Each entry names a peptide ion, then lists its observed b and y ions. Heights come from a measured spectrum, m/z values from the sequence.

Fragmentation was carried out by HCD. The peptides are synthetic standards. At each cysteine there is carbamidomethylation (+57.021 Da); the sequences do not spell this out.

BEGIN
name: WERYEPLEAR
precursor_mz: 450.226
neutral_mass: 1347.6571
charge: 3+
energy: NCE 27
peak_mz|I|assignment
175.119|80|y1
246.156|410|y2
293.171|590|y5++
316.129|20|b2
318.150|20|b4++
375.199|640|y3
382.672|130|b5++
431.198|210|b6++
439.224|40|y7++
472.230|40|b3
487.740|20|b7++
488.283|320|y4
517.275|180|y8++
581.796|1000|y9++
585.336|770|y5
635.294|40|b4
714.378|10|y6
764.336|270|b5
861.389|10|b6
877.441|20|y7
974.473|10|b7
END

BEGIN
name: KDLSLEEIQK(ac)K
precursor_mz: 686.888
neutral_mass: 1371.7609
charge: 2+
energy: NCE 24
peak_mz|I|assignment
147.113|20|y1
244.129|10|b2
317.218|30|y2
357.213|10|b3
445.277|10|y3
557.329|20|b5
558.361|10|y4
613.835|10|b10++
686.372|210|b6
687.404|1000|y5
815.415|20|b7
816.446|30|y6
928.499|20|b8
929.530|20|y7
1016.562|40|y8
1056.557|20|b9
1129.646|30|y9
1226.663|20|b10
1244.673|50|y10
END

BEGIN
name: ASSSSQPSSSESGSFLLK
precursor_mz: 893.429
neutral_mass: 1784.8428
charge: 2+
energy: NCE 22
peak_mz|I|assignment
147.113|53|y1
260.197|53|y2
373.281|26|y3
420.173|26|b5
548.231|395|b6
619.817|53|y12++
683.846|53|y13++
751.435|53|y7
770.878|53|y15++
814.394|105|y16++
880.477|26|y8
967.509|53|y9
1054.542|53|y10
1141.573|53|y11
1238.626|1000|y12
1366.685|53|y13
1453.717|26|y14
END

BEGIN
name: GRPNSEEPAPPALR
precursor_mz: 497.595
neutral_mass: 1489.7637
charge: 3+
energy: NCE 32
peak_mz|I|assignment
175.119|60|y1
228.650|50|y4++
256.632|10|b5++
277.176|830|y5++
288.203|20|y2
321.154|30|b6++
359.240|20|y3
361.221|140|y7++
385.675|30|b7++
425.226|140|b4
434.201|50|b8++
456.293|330|y4
469.720|10|b9++
512.258|170|b5
553.346|1000|y5
624.383|130|y6
641.300|440|b6
721.436|620|y7
770.343|840|b7
850.478|50|y8
938.433|160|b9
END

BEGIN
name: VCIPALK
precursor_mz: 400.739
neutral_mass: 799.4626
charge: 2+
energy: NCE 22
peak_mz|I|assignment
147.113|80|y1
260.106|610|b2
260.197|40|y2
331.234|20|y3
351.204|170|y6++
373.190|110|b3
428.287|640|y4
541.280|50|b5
541.371|990|y5
654.364|30|b6
701.401|1000|y6
END